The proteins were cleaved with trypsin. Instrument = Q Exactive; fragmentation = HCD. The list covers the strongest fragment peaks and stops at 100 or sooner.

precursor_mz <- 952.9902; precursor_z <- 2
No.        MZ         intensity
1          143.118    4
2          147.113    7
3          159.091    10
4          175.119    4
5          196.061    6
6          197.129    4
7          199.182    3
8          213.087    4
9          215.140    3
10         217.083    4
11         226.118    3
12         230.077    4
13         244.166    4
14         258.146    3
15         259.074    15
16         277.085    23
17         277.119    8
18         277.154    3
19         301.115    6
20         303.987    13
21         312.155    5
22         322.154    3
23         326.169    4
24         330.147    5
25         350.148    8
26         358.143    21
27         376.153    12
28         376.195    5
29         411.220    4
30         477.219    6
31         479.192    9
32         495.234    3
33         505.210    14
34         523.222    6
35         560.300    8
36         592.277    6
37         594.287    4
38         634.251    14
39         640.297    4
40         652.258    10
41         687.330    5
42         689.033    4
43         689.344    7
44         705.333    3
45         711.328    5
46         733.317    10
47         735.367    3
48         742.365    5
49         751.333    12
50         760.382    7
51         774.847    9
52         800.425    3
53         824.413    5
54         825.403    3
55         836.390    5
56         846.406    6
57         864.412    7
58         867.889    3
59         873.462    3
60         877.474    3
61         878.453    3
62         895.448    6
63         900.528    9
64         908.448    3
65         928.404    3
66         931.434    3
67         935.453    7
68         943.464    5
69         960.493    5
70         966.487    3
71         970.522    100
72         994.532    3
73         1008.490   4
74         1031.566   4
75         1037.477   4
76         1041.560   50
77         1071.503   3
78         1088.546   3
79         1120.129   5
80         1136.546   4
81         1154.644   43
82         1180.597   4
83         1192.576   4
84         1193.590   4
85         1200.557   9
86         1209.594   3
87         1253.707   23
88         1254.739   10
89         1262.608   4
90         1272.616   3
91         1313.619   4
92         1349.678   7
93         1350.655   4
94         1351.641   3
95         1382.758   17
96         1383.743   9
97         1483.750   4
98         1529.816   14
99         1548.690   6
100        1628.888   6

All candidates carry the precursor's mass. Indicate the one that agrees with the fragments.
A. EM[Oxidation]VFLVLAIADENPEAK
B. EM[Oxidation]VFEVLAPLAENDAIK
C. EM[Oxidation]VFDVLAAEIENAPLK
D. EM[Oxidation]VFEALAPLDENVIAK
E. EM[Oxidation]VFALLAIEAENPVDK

Answer: B (EM[Oxidation]VFEVLAPLAENDAIK).

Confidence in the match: 99%
Matched peaks: y1 147.113; b2-CH4SO 213.087; internal-ND 230.077; b2-H2O 259.074; b2 277.085; internal-FE 277.119; internal-NDA 301.115; b3-CH4SO 312.155; b3-H2O 358.143; b3 376.153; internal-PLAE 411.220; b4-H2O 505.210; b4 523.222; y5 560.300; b5-H2O 634.251; internal-PLAEND 640.297; b5 652.258; b6-CH4SO 687.330; y6 689.344; b6-H2O 733.317; y7-H2O 742.365; b6 751.333; y7 760.382; b7-H2O 846.406; b7 864.412; y8 873.462; b8 935.453; y9 970.522; y10 1041.560; y11 1154.644; y12 1253.707; y13 1382.758; y14 1529.816; y15 1628.888